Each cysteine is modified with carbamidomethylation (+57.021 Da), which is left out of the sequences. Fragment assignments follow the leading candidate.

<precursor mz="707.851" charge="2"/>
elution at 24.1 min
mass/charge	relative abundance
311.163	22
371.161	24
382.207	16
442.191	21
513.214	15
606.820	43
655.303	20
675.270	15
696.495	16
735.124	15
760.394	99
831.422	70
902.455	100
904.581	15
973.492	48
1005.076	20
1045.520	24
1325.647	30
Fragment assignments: y8+ 760.394; y9+ 831.422; y10+ 902.455; y11+ 973.492; y14++ 606.820; b4+ 371.161; b5+ 442.191; b8+ 655.303; int PAAAA 382.207
Ranked matches: {"DSPAAAAAPDGATATK": "90%"}
PTMs: none
Molecular formula: C58H95N17O24
Calculated monoisotopic mass: 1413.6736 Da
Order not shown by the fragments: D1-S2, P3-A4, P9-K16

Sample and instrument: Material from Arabidopsis thaliana was analysed. Sample conditions: strain: Col-0; time: 2.5 weeks growth; medium: soil, 16 hour photoperiod. Cleaved with trypsin. The measurements were made on Q Exactive.